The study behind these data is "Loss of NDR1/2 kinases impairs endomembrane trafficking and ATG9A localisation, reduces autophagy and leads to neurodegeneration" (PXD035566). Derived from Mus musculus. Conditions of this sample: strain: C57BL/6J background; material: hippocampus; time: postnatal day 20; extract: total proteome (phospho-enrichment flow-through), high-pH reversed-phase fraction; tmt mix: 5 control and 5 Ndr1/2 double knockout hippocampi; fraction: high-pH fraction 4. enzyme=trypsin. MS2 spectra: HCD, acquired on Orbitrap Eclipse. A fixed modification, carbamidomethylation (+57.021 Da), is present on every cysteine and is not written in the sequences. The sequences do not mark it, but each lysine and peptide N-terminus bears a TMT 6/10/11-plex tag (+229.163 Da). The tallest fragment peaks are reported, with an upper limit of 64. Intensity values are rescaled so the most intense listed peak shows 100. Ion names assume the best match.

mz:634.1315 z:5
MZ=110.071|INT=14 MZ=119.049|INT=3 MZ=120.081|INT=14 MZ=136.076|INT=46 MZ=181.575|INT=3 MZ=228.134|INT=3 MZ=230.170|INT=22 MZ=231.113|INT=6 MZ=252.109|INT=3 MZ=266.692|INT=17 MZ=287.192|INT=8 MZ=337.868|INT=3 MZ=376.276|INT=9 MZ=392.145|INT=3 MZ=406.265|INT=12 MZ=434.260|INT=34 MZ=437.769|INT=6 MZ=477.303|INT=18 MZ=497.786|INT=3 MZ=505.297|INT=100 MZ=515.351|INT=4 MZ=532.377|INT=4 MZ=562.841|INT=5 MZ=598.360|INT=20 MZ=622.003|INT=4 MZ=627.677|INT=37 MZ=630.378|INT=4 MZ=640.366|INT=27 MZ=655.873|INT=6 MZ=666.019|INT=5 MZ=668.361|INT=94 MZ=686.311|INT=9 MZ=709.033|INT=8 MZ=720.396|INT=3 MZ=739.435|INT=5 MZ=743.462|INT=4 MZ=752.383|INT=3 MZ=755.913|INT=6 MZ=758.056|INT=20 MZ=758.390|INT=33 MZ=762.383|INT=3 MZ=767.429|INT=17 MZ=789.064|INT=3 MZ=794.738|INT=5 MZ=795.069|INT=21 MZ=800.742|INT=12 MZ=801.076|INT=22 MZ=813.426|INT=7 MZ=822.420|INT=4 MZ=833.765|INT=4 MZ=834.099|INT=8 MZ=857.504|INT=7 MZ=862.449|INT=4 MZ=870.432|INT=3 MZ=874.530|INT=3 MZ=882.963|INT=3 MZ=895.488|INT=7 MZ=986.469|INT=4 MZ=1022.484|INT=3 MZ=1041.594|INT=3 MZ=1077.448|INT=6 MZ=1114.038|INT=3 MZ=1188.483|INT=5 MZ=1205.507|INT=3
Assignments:
imm. H	110.071
imm. F	120.081
imm. Y	136.076
int. VQ	228.134
whole tag	230.170
int. HN	252.109
y(2)++	266.692
b(1)	287.192
y(6)+++	337.868
y(1)	376.276
int. FED	392.145
a(2)	406.265
b(2)	434.260
y(5)++	437.769
a(3)	477.303
y(6)-NH3++	497.786
b(3)	505.297
y(2)-NH3	515.351
y(2)	532.377
y(7)++	562.841
y(8)++	598.360
y(14)+++	627.677
y(3)-NH3	630.378
a(4)	640.366
y(9)++	655.873
y(15)+++	666.019
b(4)	668.361
y(16)+++	709.033
y(10)++	720.396
a(5)	739.435
y(4)-NH3	743.462
y(11)++	755.913
y(17)+++	758.056
y(17)+++ isotope	758.390
b(5)	767.429
y(18)+++	800.742
y(18)+++ isotope	801.076
y(12)++	813.426
y(19)+++	833.765
y(19)+++ isotope	834.099
y(5)-NH3	857.504
y(5)	874.530
y(13)-NH3++	882.963
b(6)	895.488
b(15)++	986.469
Top hit: GFAYVQFEDVRDAEDALHNLDRK
Assignment confidence: very strong
Runners-up: -
Molecular formula: C135[13C]8H218N36[15N]2O43 | Monoisotopic mass: 3165.6249 Da | Precursor error: -1.2 ppm | Explained intensity: 88% | Bonds covered: 19 of 22 | Protein: Serine/arginine-rich splicing factor 10 (Srsf10, Q9R0U0) | Location: 52-74 | Organism: Mus musculus | Neutral mass: 3165.621 Da